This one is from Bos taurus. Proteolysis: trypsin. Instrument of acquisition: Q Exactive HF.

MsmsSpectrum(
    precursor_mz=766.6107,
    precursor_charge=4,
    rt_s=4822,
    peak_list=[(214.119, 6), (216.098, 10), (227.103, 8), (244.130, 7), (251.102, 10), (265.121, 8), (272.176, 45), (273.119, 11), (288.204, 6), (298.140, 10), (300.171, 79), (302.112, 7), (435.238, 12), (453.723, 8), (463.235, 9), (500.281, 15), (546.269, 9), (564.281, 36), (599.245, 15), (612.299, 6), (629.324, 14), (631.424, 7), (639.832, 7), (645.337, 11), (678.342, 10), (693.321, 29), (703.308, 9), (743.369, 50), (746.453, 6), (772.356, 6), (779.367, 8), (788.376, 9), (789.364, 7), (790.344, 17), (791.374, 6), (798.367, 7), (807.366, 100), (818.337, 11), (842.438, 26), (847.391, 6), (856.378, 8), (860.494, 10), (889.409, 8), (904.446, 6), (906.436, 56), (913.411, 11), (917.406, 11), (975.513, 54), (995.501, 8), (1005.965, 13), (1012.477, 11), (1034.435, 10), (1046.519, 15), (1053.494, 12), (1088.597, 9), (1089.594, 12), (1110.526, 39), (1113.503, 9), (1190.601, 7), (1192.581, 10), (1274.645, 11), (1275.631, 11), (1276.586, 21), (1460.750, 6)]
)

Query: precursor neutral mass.
Taking the proton mass 1.00728 off the m/z and then multiplying by 4 gives 3062.414 Da.

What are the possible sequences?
{"LWYTVDKAPEAWDYSQGFVNEEM[+15.9949]IR": "near certain, 99%"}

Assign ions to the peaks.
y_2+ = 288.204, y_3+ = 435.238, y_5+ = 693.321, y_6+ = 807.366, y_7+ = 906.436, y_7++ = 453.723, y_8+ = 1053.494, y_9+ = 1110.526, b_2+ = 300.171, b_3+ = 463.235, b_4+ = 564.281, b_11+ = 1274.645, b_13++ = 788.376, b_17++ = 1005.965, y_4-CH4SO+ = 500.281, y_5-CH4SO+ = 629.324, y_6-CH4SO+ = 743.369, y_6-H2O+ = 789.364, y_6-NH3+ = 790.344, y_7-CH4SO+ = 842.438, y_7-NH3+ = 889.409, y_9-CH4SO+ = 1046.519, b_4-H2O+ = 546.269, b_5-H2O+ = 645.337, b_13-H2O++ = 779.367, a_2+ = 272.176, int. VN = 214.119, int. SQ = 216.098, int. PE = 227.103, int. DK = 244.130, int. YS = 251.102, int. SQG = 273.119, int. APE = 298.140, int. WD = 302.112, int. PEAWD = 599.245

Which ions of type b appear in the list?
b2, b3, b4, b11, b13 and b17.